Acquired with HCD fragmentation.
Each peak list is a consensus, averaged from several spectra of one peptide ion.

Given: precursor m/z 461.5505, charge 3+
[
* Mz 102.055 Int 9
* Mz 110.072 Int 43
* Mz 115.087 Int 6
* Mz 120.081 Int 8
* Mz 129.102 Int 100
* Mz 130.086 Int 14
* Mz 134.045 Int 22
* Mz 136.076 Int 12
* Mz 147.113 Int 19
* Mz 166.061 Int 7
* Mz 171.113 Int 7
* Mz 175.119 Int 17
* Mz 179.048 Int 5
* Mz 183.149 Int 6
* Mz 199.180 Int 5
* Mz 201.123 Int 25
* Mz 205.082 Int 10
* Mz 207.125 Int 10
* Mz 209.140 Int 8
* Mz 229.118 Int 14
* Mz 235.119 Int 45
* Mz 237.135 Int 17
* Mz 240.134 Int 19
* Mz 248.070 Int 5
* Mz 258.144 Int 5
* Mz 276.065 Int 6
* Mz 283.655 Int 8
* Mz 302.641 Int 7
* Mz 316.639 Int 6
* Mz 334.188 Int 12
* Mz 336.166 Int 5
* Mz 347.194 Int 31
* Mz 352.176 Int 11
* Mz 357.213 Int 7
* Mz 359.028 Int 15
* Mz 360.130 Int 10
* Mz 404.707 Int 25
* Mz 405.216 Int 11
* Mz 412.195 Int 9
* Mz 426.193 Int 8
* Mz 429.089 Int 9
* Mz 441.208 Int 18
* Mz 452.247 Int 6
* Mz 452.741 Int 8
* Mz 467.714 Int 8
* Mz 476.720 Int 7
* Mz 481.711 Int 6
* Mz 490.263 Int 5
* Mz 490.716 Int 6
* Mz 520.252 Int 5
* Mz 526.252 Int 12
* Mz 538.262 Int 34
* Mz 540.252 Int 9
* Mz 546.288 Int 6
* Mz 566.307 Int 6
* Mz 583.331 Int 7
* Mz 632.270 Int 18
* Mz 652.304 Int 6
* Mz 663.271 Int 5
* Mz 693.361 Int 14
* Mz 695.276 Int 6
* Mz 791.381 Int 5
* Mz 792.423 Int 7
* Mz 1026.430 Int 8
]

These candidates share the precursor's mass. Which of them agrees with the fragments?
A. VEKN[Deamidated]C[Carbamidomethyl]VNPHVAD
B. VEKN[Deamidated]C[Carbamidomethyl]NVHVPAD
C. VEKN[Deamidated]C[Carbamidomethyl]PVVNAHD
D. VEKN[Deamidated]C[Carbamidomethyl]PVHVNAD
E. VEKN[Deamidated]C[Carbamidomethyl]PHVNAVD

Final answer: A, VEKN[Deamidated]C[Carbamidomethyl]VNPHVAD. b and y ions matched: 11 for A, 8 for B, 6 for C, 7 for D and 7 for E.

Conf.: 0.99
Assignments:
102.055 imm E
110.072 imm H
134.045 y(1)
201.123 a(2)
205.082 y(2)
229.118 b(2)
316.639 b(5)²⁺
334.188 internal PHV
357.213 b(3)
441.208 y(4)
520.252 y(5)-H2O
538.262 y(5)
540.252 b(9)²⁺
632.270 b(5)
652.304 y(6)
1026.430 y(9)